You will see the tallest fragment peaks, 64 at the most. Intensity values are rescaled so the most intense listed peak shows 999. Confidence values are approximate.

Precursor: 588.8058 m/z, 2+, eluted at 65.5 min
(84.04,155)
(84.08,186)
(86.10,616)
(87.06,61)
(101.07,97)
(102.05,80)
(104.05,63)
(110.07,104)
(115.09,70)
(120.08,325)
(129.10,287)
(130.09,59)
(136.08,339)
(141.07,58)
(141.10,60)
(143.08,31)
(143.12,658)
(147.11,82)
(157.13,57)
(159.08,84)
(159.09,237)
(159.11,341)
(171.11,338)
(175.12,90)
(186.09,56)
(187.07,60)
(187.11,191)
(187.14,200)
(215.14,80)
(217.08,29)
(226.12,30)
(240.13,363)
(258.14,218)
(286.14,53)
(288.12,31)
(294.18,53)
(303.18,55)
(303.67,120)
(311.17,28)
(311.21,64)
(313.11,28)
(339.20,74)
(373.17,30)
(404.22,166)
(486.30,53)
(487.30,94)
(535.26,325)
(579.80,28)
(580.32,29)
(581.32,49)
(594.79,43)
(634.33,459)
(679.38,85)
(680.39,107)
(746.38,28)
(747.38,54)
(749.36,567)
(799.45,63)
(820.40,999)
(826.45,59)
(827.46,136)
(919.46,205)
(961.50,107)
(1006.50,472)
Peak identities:
- 86.10: immonium L/I
- 104.05: immonium M
- 143.12: a(2)
- 159.08: int AD-CO
- 159.11: int SV-CO
- 171.11: b(2)
- 175.12: y(1)
- 187.07: int AD
- 187.11: int SV
- 240.13: b(3)-H2O
- 258.14: b(3)
- 286.14: int VAD
- 303.18: y(3)
- 339.20: b(4)-H2O
- 373.17: int SVAD
- 404.22: y(4)
- 535.26: y(5)
- 579.80: precursor-H2O^2
- 634.33: y(6)
- 749.36: y(7)
- 820.40: y(8)
- 919.46: y(9)
- 1006.50: y(10)
Match: GISVADVMTAGR (near certain, 99%)
Mods: none | Backbone bonds with an ion: 9 of 11 | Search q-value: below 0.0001 | Protein match: 6-phospho-beta-glucosidase (IGS65_000735, A0AAX1K2V6) | Position in protein: 29-40 | Order taken from the database: G1-I2, A10-G11

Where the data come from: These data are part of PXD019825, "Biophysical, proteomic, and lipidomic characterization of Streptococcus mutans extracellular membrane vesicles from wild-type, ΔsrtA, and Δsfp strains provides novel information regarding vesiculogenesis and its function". The sample was prepared from Streptococcus mutans serotype C. Experimental condition: material: cytoplasmic membrane; medium: Terleckyj defined medium; genotype: wild type. Peptides were produced with trypsin as the protease. MS instrument: Q Exactive HF.